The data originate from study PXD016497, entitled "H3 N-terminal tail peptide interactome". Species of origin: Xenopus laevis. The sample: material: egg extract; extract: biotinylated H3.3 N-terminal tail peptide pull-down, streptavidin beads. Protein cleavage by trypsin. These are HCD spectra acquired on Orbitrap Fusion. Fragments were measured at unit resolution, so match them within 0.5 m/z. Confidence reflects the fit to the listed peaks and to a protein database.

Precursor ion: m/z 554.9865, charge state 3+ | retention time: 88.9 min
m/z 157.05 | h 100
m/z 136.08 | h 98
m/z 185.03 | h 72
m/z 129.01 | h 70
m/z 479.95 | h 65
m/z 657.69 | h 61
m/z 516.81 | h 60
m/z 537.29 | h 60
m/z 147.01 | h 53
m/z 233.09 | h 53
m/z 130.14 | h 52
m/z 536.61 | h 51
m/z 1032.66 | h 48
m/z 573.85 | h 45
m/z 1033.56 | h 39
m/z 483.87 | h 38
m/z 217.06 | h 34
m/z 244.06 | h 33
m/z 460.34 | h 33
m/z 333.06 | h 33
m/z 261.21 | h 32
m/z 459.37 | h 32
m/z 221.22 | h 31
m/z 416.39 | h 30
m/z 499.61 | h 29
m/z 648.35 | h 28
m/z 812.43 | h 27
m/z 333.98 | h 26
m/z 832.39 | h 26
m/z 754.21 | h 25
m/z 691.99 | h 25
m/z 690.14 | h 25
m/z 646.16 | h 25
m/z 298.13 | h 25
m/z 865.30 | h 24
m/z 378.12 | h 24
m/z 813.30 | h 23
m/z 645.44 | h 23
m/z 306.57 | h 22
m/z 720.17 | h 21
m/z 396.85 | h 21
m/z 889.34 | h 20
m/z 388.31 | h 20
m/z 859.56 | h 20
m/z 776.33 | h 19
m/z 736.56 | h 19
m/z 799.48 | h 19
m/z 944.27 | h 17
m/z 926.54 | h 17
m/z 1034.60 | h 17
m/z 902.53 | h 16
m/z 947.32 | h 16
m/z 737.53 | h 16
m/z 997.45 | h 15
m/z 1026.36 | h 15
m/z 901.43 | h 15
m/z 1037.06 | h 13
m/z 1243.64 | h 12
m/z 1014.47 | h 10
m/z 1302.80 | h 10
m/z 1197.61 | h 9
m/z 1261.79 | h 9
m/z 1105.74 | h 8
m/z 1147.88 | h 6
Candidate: AIAFLDPAFSELLKK
Estimated confidence: 0.95
Elemental formula: C80H127N17O21
Precursor error: -0.9 ppm
Share of listed intensity explained: 19%
Bond coverage: 6 of 14
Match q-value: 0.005
From protein: E3 ubiquitin-protein ligase (dtx3l.L, A0A1L8EV76)
Protein's organism: Xenopus laevis
Neutral mass: 1661.938 Da
Residues the ladder does not order: A1-I2, A3-L5, P7-A8, F9-L12, L13-K14
Peak identities:
m/z 157.05 | h 100 | label a2
m/z 136.08 | h 98 | label unknown
m/z 185.03 | h 72 | label b2
m/z 129.01 | h 70 | label unknown
m/z 479.95 | h 65 | label unknown
m/z 657.69 | h 61 | label unknown
m/z 516.81 | h 60 | label y9^2+
m/z 537.29 | h 60 | label unknown
m/z 147.01 | h 53 | label y1
m/z 233.09 | h 53 | label unknown
m/z 130.14 | h 52 | label unknown
m/z 536.61 | h 51 | label unknown
m/z 1032.66 | h 48 | label y9
m/z 573.85 | h 45 | label unknown
m/z 1033.56 | h 39 | label unknown
m/z 483.87 | h 38 | label unknown
m/z 217.06 | h 34 | label unknown
m/z 244.06 | h 33 | label unknown
m/z 460.34 | h 33 | label unknown
m/z 333.06 | h 33 | label unknown
m/z 261.21 | h 32 | label unknown
m/z 459.37 | h 32 | label unknown
m/z 221.22 | h 31 | label unknown
m/z 416.39 | h 30 | label unknown
m/z 499.61 | h 29 | label unknown
m/z 648.35 | h 28 | label unknown
m/z 812.43 | h 27 | label unknown
m/z 333.98 | h 26 | label unknown
m/z 832.39 | h 26 | label unknown
m/z 754.21 | h 25 | label unknown
m/z 691.99 | h 25 | label unknown
m/z 690.14 | h 25 | label unknown
m/z 646.16 | h 25 | label unknown
m/z 298.13 | h 25 | label unknown
m/z 865.30 | h 24 | label unknown
m/z 378.12 | h 24 | label unknown
m/z 813.30 | h 23 | label unknown
m/z 645.44 | h 23 | label unknown
m/z 306.57 | h 22 | label unknown
m/z 720.17 | h 21 | label unknown
m/z 396.85 | h 21 | label unknown
m/z 889.34 | h 20 | label unknown
m/z 388.31 | h 20 | label y3
m/z 859.56 | h 20 | label unknown
m/z 776.33 | h 19 | label unknown
m/z 736.56 | h 19 | label unknown
m/z 799.48 | h 19 | label b8
m/z 944.27 | h 17 | label unknown
m/z 926.54 | h 17 | label unknown
m/z 1034.60 | h 17 | label unknown
m/z 902.53 | h 16 | label unknown
m/z 947.32 | h 16 | label unknown
m/z 737.53 | h 16 | label unknown
m/z 997.45 | h 15 | label unknown
m/z 1026.36 | h 15 | label unknown
m/z 901.43 | h 15 | label unknown
m/z 1037.06 | h 13 | label unknown
m/z 1243.64 | h 12 | label unknown
m/z 1014.47 | h 10 | label unknown
m/z 1302.80 | h 10 | label unknown
m/z 1197.61 | h 9 | label unknown
m/z 1261.79 | h 9 | label unknown
m/z 1105.74 | h 8 | label unknown
m/z 1147.88 | h 6 | label y10